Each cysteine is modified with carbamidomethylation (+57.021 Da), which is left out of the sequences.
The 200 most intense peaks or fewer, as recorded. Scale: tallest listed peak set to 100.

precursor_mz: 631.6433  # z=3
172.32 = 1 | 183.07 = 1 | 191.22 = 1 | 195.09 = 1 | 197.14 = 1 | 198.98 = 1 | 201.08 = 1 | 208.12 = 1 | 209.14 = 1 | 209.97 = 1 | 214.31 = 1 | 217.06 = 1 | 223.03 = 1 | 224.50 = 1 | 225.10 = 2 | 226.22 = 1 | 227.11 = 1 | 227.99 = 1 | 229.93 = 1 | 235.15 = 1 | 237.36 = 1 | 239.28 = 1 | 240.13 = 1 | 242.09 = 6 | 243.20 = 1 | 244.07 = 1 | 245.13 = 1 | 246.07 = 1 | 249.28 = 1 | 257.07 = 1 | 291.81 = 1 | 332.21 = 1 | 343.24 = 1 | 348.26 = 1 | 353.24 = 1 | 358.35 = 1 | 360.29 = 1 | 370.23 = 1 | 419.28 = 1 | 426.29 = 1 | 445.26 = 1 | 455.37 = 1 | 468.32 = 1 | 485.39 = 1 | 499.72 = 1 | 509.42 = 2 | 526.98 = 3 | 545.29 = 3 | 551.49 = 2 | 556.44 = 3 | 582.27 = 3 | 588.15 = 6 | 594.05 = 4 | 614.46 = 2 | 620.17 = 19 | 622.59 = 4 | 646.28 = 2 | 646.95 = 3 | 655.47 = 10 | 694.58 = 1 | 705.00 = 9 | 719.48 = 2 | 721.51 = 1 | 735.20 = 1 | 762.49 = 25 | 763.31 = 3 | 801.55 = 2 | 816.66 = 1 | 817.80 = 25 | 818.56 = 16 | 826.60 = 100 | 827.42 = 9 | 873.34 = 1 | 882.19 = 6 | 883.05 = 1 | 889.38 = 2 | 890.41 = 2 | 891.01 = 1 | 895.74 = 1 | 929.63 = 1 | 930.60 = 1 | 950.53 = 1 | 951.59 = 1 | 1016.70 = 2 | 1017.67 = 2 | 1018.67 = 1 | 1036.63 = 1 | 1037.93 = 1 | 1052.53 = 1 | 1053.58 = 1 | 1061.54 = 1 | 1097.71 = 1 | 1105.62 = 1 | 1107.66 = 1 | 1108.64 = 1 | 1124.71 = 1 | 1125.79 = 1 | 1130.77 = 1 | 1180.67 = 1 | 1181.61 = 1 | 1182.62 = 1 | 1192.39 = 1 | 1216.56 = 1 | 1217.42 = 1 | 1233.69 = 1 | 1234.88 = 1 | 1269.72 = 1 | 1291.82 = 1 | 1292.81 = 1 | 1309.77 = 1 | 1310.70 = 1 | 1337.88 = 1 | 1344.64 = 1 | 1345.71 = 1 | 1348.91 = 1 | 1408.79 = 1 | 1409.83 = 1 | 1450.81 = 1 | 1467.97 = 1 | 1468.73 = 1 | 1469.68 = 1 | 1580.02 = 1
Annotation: y4 556.44, y7 889.38, y8 2+ 526.98, y10 2+ 655.47, y11 2+ 705.00, y12 2+ 762.49, y13 2+ 826.60, y14 2+ 890.41, y14 3+ 594.05, b2 242.09, y10-H2O 2+ 646.28, y13-NH3 2+ or y13-H2O 2+ 817.80
Peptide call: LQQDVEQYGLYHAYR(+10) (almost certain, 99%)
Mods: a heavy SILAC label on R15; Intensity explained: 61%; Order taken from the database: E6-Q7, G9-Y11, H12-R15

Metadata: Taxonomy: Staphylococcus aureus subsp. aureus str. Newman. The sample: strain: Newman; material: cells; medium: chemically defined medium without methionine; treatment: methionine addition after methionine deprivation; dose: 10 mM methionine. Peptides were generated by digestion with trypsin. Fragment m/z values are accurate only to about 0.5.